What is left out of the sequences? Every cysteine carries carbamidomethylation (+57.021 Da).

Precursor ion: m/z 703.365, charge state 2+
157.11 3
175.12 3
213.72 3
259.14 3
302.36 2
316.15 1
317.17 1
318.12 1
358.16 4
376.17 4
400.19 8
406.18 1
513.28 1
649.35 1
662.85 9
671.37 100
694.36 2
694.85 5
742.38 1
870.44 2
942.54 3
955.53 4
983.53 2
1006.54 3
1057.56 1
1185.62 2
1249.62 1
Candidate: RQDITQQIM[+15.9949]TR (prob. 99%)
Mods: oxidation on M9
Calculated monoisotopic mass: 1404.7143 Da
Matched intensity: 85%
Bond coverage: 7 of 10
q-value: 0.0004
Fragment annotation: y1 +R 175.12, y8 1006.54, y10 +QD 1249.62, b3 +RQD 400.19, b4 +I 513.28, b6 +TQ 742.38, b7 +Q 870.44, b8 +I 983.53, y1-H2O 157.11, y2-NH3 259.14, y3-NH3 406.18, y8-CH4SO 942.54, y9-CH4SO 1057.56, y10-CH4SO 1185.62, a8 955.53, p-CH4SO(2+) 671.37, p-H2O(2+) 694.36, p-NH3(2+) 694.85

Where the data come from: Material from Legionella pneumophila was analysed. Enzymatic digestion was performed using trypsin. The spectra come from Q Exactive, and fragmentation was by HCD.